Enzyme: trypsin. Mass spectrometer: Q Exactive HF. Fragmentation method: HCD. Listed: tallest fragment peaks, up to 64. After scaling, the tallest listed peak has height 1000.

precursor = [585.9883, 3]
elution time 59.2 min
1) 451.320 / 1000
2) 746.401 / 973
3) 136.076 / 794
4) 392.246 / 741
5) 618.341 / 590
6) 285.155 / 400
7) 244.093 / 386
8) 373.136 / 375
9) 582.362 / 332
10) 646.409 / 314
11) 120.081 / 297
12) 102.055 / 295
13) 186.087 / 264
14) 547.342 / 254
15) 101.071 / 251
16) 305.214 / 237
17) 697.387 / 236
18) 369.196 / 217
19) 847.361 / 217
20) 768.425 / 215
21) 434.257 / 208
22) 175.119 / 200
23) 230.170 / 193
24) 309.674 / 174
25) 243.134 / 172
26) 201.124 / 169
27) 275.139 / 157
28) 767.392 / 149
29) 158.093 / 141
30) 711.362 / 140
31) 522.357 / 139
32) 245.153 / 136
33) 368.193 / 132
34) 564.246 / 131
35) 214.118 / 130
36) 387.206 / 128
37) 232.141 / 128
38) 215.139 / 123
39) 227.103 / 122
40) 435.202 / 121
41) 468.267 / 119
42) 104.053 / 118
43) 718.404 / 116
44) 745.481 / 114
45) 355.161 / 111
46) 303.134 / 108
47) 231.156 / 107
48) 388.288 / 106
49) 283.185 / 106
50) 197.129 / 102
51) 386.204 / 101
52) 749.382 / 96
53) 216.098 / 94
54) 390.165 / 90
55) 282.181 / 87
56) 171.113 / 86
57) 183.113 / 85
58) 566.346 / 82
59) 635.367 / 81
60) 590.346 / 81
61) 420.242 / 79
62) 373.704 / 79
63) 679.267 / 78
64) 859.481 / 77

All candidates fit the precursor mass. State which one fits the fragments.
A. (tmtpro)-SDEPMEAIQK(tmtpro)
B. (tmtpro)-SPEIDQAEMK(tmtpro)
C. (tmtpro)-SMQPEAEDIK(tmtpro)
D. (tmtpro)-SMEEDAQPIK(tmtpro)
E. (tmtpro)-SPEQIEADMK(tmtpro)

E
In terms of matched b and y ions, the counts are 2 for A, 4 for B, 2 for C, 2 for D and 8 for E.

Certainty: very high, 99%
Peak annotations:
- 101.071: imm. Q
- 102.055: imm. E
- 104.053: imm. M
- 305.214: intact tag
- 355.161: internal-PEQ
- 392.246: b1
- 451.320: y1
- 582.362: y2
- 590.346: a3
- 618.341: b3
- 697.387: y3
- 718.404: a4
- 746.401: b4
- 768.425: y4
- 859.481: b5